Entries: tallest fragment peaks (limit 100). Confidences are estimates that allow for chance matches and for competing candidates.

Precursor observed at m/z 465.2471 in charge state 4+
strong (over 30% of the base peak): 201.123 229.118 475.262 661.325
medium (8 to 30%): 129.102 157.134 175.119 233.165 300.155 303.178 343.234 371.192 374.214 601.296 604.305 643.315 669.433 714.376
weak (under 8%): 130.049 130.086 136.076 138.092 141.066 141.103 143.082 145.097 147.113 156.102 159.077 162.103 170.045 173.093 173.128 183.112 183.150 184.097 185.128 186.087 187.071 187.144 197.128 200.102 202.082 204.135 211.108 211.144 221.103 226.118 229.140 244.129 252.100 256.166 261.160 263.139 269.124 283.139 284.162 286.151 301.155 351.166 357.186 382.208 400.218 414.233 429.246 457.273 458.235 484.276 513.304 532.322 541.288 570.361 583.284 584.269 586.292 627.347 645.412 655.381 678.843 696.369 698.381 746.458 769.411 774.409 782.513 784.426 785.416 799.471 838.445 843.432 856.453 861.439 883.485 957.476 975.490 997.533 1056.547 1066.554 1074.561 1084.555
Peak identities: internal AA = 143.082, internal TA-CO = 145.097, internal LA-CO = 157.134, internal GE-CO = 159.077, internal TA = 173.093, y1 = 175.119, internal LA = 185.128, internal GE = 187.071, internal AQ = 200.102, a2 = 201.123, internal NS = 202.082, b2-H2O = 211.108, b2 = 229.118, internal DK = 244.129, internal LAA = 256.166, y2-NH3 = 286.151, b3 = 300.155, y2 = 303.178, y3-NH3 = 357.186, b4 = 371.192, y3 = 374.214, internal GDKV = 400.218, internal LGDK = 414.233, internal KVNS = 429.246, y4-NH3 = 458.235, y4 = 475.262, b5 = 484.276, y5-H2O = 586.292, y5 = 604.305, y6-H2O = 643.315, y6 = 661.325, y13-H2O²⁺ = 678.843, y7 = 774.409, b8 = 784.426, y8-H2O = 843.432, y8 = 861.439, b9 = 883.485, y9-H2O = 957.476, y9 = 975.490, b10 = 997.533, y10-H2O = 1056.547, b11-H2O = 1066.554, y10 = 1074.561, b11 = 1084.555
Ranked matches:
* DLAALGDKVNSLGETAQR (near certain)
Modified residues: none
Molecular formula: C77H132N24O29
Backbone bonds with an ion: 14 of 17
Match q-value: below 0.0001
Source protein: Spectrin alpha chain, non-erythrocytic 1 (Sptan1, P16546)
Protein positions: 1281-1298
Species: Mus musculus
Measured neutral mass: 1856.959 Da
Residues whose order the peaks leave open: D1-L2, G6-K8
Another precursor seems to contribute: FLVLNPVK/2 at m/z 465.29, with y1 = 147.113, b2 = 261.160, y3 = 343.234, y5 = 570.361, y6 = 669.433, y7 = 782.513

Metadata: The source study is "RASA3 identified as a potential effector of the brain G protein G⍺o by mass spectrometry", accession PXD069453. Source species: Mus musculus. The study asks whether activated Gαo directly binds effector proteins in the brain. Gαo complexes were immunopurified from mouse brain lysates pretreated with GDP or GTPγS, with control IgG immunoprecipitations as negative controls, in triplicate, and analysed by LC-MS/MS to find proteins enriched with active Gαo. Recorded for this sample: material: whole brain lysate immunoprecipitate; treatment: control IgG IP; extract: gel plug in-gel tryptic digest. Cleavage enzyme: trypsin. The peptides were measured on Q Exactive Plus.